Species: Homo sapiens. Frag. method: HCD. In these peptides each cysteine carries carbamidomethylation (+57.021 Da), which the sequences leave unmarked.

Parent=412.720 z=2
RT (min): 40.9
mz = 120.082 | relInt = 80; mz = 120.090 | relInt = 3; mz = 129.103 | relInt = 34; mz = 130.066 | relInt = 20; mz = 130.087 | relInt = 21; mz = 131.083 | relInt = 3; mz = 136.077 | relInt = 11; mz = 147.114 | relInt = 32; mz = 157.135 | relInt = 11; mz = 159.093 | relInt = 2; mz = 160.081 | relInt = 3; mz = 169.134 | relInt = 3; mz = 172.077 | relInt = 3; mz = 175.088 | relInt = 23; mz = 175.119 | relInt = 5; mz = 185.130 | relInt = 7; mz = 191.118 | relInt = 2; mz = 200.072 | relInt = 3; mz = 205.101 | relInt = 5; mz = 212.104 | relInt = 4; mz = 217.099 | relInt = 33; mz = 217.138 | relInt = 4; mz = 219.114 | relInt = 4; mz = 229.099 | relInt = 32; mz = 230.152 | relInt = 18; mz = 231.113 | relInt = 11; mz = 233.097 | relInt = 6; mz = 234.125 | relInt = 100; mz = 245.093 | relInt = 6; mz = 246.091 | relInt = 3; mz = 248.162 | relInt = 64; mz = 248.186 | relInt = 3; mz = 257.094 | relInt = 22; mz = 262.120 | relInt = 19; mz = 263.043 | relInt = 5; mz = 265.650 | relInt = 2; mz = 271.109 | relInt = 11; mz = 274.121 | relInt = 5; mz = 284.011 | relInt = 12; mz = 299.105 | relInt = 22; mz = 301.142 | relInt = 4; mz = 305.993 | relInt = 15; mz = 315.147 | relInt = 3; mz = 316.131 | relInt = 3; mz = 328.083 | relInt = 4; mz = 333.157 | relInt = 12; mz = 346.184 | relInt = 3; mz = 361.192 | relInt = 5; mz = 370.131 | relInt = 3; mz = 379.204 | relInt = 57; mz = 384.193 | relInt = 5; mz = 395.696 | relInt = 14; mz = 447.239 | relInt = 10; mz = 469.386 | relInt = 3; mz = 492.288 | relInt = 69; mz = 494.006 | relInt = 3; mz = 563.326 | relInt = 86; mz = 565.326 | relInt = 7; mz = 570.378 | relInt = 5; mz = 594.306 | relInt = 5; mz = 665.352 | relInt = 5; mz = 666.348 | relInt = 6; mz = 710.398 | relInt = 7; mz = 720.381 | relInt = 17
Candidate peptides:
1. NFAIMTK [99%]
Modified residues: none | Formula: C37H61N9O10S | Source protein: Calcium-binding protein 39-like (CAB39L, Q9H9S4) | Position in protein: 241-247 | Species: Homo sapiens | Measured neutral mass: 823.425 Da
Fragment matches: 147.114 (y1), 248.162 (y2), 379.204 (y3), 492.288 (y4), 563.326 (y5), 710.398 (y6), 262.120 (b2), 333.157 (b3), 129.103 (y1-H2O), 130.087 (y1-NH3), 230.152 (y2-H2O), 361.192 (y3-H2O), 245.093 (b2-NH3), 315.147 (b3-H2O), 316.131 (b3-NH3), 234.125 (a2), 157.135 (AI-CO internal), 185.130 (AI internal), 191.118 (FA-CO internal), 205.101 (MT-CO internal), 219.114 (FA internal), 233.097 (MT internal), 346.184 (IMT internal), 120.082 (Imm-F)